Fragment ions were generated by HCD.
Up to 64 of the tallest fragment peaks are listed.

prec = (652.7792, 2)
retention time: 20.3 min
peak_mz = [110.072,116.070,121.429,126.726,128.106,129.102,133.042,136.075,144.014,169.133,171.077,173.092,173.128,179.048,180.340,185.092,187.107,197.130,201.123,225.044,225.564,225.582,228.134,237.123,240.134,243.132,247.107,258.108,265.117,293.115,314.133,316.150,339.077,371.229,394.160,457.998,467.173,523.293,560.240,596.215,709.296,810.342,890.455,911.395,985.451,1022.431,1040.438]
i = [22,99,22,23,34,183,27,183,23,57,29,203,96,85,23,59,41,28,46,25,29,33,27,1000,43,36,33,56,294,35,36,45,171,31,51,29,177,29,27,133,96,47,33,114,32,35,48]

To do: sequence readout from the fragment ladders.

Precursor m/z 652.7792 at 2+ works out to 1303.544 Da neutral mass.

For the y series, read from the C-terminus and start from water plus a proton (19.018):
y1 179.048: +160.030 = C(+57.02)
y2 339.077: +160.029 = C(+57.02)
y3 467.173: +128.096 = K
y4 596.215: +129.042 = E
y5 709.296: +113.081 = L/I
y6 810.342: +101.046 = T
y7 911.395: +101.053 = T
y8 1040.438: +129.043 = E
Remaining mass between the last y ion and MH+: 264.11 = perhaps T + Y (order unknown)

For the b series, read from the N-terminus and start from a proton (1.007):
b2 265.117: +264.110 = perhaps T + Y (order unknown)
b3 394.160: +129.043 = E

These singly charged ions give only part of the sequence: [264.110 Da]ETTLEKC[+57.0215]C[+57.0215]. Each L may be isoleucine.

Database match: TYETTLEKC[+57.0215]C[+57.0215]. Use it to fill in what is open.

264.110 = TY (calculated 264.111)
The whole peptide comes to 1303.542 Da, against 1303.544 measured.

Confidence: secure, 99%
Interpreted peaks:
* 133.042 = C(cam) immonium
* 136.075 = Y immonium
* 179.048 = y1
* 237.123 = a2
* 243.132 = LE internal
* 247.107 = b2-H2O
* 265.117 = b2
* 293.115 = YE internal
* 339.077 = y2
* 371.229 = LEK internal
* 394.160 = b3
* 467.173 = y3
* 596.215 = y4
* 709.296 = y5
* 810.342 = y6
* 911.395 = y7
* 1022.431 = y8-H2O
* 1040.438 = y8